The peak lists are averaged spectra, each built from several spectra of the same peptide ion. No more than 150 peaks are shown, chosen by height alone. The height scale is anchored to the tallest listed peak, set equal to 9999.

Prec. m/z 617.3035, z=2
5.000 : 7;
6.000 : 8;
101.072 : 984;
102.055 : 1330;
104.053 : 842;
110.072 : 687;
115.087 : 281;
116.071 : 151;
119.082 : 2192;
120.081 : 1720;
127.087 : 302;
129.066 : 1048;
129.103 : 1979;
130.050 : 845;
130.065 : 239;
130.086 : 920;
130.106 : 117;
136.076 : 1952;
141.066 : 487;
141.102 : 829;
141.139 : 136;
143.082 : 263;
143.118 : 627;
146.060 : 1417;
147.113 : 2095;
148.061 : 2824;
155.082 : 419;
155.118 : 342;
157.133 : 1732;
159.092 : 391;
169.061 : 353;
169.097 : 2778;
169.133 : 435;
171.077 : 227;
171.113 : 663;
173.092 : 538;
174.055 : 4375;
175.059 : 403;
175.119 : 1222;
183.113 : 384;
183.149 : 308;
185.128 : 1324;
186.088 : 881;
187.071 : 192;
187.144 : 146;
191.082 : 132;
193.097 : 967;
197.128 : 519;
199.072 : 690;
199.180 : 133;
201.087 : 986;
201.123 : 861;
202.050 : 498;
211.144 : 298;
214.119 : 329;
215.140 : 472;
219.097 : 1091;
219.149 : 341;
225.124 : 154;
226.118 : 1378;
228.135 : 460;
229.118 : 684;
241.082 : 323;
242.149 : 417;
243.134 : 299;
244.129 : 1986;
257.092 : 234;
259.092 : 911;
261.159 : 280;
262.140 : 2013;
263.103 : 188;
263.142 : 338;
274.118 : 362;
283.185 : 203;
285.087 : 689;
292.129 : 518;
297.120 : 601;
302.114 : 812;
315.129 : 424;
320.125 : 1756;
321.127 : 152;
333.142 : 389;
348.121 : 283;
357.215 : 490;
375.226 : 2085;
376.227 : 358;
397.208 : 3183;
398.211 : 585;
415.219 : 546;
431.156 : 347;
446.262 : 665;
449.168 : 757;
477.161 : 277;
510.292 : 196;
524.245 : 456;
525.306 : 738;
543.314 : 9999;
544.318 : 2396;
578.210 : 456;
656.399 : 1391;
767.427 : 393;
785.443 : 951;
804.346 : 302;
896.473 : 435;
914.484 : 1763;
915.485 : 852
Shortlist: {"TW(+31.99)EEIPALDK": 0.99}
Formula: C55H84N12O20; Calculated mass: 1232.5925 Da; Taxon: Escherichia coli
Marked peaks: y1 = 147.113 | y2 = 262.140 | y3 = 375.226 | y4 = 446.262 | y5 = 543.314 | y6 = 656.399 | y7 = 785.443 | y8 = 914.484 | b2 = 320.125 | b3 = 449.168 | b4 = 578.210 | y1-H2O = 129.103 | y1-NH3 = 130.086 | y2-H2O = 244.129 | y3-H2O = 357.215 | y5-H2O = 525.306 | y7-H2O = 767.427 | y8-H2O = 896.473 | b2-H2O = 302.114 | b3-H2O = 431.156 | a2 = 292.129 | internal PALD = 397.208 | internal W(+31.99)EE = 477.161 | E immonium = 102.055 | W immonium = 159.092 | y2 isotope = 263.142 | b2 isotope = 321.127 | y3 isotope = 376.227 | internal PALD isotope = 398.211 | y5 isotope = 544.318 | y8 isotope = 915.485

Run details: The analysed material came from Escherichia coli. Fragmentation was done with HCD.